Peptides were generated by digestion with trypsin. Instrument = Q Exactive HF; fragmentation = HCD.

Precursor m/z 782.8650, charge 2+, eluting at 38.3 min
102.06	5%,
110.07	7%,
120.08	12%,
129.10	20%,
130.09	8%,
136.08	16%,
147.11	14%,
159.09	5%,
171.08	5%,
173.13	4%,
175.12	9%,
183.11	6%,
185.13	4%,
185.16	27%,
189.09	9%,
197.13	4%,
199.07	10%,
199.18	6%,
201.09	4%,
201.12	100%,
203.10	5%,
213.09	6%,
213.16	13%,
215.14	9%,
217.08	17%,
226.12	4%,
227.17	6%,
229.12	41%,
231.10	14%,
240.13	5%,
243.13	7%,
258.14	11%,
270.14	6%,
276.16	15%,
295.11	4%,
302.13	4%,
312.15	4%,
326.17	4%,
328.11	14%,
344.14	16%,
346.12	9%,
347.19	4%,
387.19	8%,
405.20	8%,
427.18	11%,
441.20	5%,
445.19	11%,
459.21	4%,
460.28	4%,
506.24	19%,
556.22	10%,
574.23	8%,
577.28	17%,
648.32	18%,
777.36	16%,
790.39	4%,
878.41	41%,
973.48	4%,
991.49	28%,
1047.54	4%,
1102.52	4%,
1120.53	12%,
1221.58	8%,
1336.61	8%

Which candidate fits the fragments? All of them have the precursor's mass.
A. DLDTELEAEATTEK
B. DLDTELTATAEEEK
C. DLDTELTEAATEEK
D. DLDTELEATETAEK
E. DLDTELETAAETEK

C = DLDTELTEAATEEK.

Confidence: almost certain
Explained peaks: 102.06 -> imm E | 129.10 -> y1-H2O | 130.09 -> y1-NH3 | 147.11 -> y1 | 189.09 -> int DT-CO | 197.13 -> int LT-H2O | 199.07 -> int DT-H2O | 201.09 -> int EA | 201.12 -> a2 | 203.10 -> int TE-CO | 213.09 -> int TE-H2O | 215.14 -> int LT | 217.08 -> int DT | 229.12 -> b2 | 231.10 -> int TE | 243.13 -> int EL | 258.14 -> y2-H2O | 276.16 -> y2 | 302.13 -> int TEA | 328.11 -> int DTE-H2O | 344.14 -> b3 | 346.12 -> int DTE | 387.19 -> y3-H2O | 405.20 -> y3 | 427.18 -> b4-H2O | 445.19 -> b4 | 459.21 -> int LDTE | 506.24 -> y4 | 556.22 -> b5-H2O | 574.23 -> b5 | 577.28 -> y5 | 648.32 -> y6 | 777.36 -> y7 | 878.41 -> y8 | 973.48 -> y9-H2O | 991.49 -> y9 | 1102.52 -> y10-H2O | 1120.53 -> y10 | 1221.58 -> y11 | 1336.61 -> y12